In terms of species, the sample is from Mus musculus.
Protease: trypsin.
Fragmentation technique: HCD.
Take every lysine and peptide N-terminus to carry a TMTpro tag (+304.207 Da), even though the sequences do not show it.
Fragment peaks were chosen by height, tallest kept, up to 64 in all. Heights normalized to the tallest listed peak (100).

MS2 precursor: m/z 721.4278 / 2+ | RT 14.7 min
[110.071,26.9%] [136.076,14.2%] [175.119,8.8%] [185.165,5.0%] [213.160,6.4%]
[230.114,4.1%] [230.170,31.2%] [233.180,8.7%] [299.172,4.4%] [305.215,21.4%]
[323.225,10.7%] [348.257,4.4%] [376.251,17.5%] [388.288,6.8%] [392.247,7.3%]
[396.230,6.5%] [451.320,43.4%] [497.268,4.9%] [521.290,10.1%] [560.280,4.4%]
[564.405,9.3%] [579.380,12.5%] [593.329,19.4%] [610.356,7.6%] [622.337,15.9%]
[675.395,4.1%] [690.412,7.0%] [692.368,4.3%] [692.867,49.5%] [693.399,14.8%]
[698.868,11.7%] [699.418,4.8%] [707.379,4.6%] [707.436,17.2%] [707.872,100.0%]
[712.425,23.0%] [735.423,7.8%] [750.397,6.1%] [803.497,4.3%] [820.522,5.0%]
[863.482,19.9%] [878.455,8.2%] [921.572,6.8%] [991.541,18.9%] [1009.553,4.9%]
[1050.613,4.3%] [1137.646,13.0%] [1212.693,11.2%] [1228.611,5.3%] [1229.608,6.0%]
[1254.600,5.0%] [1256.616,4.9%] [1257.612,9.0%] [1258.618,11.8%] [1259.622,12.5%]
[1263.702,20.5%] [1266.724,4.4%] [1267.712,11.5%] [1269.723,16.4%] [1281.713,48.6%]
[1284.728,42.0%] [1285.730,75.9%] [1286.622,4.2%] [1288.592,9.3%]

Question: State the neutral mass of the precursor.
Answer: 1440.841 Da, where the mass equals 2 times (m/z − 1.00728).

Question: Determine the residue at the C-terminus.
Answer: K, that is, lysine.

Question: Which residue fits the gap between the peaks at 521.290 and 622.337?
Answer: A gap of 101.047 fits threonine (T), residue mass 101.048.

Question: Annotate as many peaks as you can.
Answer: 305.215: whole tag, 392.247: b1, 451.320: y1, 521.290: b2, 579.380: y2, 622.337: b3, 690.412: y3-NH3, 707.436: y3, 712.425: p-H2O^2, 735.423: b4, 803.497: y4-NH3, 820.522: y4, 863.482: b5, 921.572: y5, 991.541: b6, 1050.613: y6

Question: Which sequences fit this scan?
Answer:
  SETLQQK, probability 0.99

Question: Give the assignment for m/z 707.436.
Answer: The signal at m/z 707.436 is annotated y3: the last 3 residues (QQK), charge 1+.

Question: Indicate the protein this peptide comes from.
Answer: Microtubule-associated protein 1A (Map1a, Q9QYR6), residues 1349 to 1355.

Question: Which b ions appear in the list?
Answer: b1, b2, b3, b4, b5 and b6.